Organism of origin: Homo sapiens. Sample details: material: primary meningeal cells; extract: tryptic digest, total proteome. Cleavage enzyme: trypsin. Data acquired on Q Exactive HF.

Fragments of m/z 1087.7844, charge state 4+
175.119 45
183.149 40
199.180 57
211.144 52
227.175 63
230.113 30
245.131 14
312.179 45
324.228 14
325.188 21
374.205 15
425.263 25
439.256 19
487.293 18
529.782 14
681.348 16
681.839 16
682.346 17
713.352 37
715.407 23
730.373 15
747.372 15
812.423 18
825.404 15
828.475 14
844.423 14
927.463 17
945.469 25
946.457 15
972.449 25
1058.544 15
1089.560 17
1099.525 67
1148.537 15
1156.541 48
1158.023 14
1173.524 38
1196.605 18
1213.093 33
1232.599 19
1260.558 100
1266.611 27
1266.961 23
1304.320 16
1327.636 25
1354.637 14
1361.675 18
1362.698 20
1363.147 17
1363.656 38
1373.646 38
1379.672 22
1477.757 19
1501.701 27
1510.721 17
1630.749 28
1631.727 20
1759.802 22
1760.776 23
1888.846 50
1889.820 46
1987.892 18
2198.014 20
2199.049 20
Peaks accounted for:
- 175.12: y1
- 183.15: int(PL-CO)
- 199.18: a2
- 211.14: int(PL)
- 227.18: b2
- 230.11: int(TQ)
- 245.13: int(LM)
- 312.18: y2
- 325.19: int(LNP)
- 425.26: y3
- 439.26: int(PLVE)
- 713.35: y5
- 730.37: b7
- 812.42: y6
- 844.42: b8
- 927.46: b9-H2O
- 945.47: b9
- 972.45: y7
- 1058.54: b10
- 1099.53: y18^2
- 1156.54: y19^2
- 1173.52: y9
- 1213.09: y20^2
- 1232.60: b12
- 1260.56: y10
- 1327.64: y22^2
- 1354.64: y23-NH3^2
- 1361.68: b13-H2O
- 1363.15: y23^2
- 1363.66: y23^2 iso1
- 1373.65: y11
- 1379.67: b13
- 1501.70: y12
- 1510.72: b14
- 1630.75: y13
- 1759.80: y14
- 1888.85: y15
- 1987.89: y16
- 2198.01: y18
Proposed peptides:
#1 LLMSDGLNTLSSFMLATQLNPLVEEEQLSSNC[Carbamidomethyl]VC[Carbamidomethyl]QIHR (99%)
Calculated monoisotopic mass: 4347.1007 Da; Share of listed intensity explained: 72%; Bonds covered: 27 of 37; From protein: Replication protein A 70 kDa DNA-binding subunit (RPA1, P27694); Protein positions: 44-81; Species: Homo sapiens; Order not fixed by the main ion series: M3-L7, T17-Q18, P21-L22, S30-N31, C34-Q35